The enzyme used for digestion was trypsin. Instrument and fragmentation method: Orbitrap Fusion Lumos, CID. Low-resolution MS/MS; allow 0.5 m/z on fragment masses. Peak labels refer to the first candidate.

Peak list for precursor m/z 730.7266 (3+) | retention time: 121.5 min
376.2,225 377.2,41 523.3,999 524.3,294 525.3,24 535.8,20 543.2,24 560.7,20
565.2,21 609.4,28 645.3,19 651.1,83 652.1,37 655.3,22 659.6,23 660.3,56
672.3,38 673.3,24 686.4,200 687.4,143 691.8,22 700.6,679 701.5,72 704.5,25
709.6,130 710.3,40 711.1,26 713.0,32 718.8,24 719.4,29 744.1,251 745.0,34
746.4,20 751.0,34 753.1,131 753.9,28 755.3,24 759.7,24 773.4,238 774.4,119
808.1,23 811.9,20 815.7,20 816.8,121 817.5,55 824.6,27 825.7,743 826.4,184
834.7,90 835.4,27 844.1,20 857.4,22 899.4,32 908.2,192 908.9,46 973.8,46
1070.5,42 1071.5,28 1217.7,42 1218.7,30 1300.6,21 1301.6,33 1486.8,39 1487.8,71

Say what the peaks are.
{"y1": 376.2, "y2": 523.3, "y3": 686.4, "y4": 773.4, "y13 2+": 824.6, "b6": 543.2, "b7": 672.3, "b10": 857.4, "b12": 1070.5, "b13": 1217.7, "b13 2+": 609.4, "b15 2+": 709.6, "b16 2+": 753.1, "b17 2+": 834.7, "b18 2+": 908.2, "b14-H2O": 1300.6, "b14-NH3": 1301.6, "b14-H2O 2+": 651.1, "b15-H2O 2+": 700.6, "b16-H2O": 1486.8, "b16-NH3": 1487.8, "b16-H2O 2+": 744.1, "b17-H2O 2+": 825.7, "y1 isotope": 377.2, "y2 isotope": 524.3, "y4 isotope": 774.4, "b12 isotope": 1071.5, "b13 isotope": 1218.7}

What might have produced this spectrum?
IISAASEGGANVFTVSYFK(+229.16)
Confidence: near certain

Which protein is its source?
Aspartate--tRNA ligase, cytoplasmic (DARS1, P14868), residues 223 to 241.

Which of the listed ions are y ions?
y1, y2, y3, y4 and y13.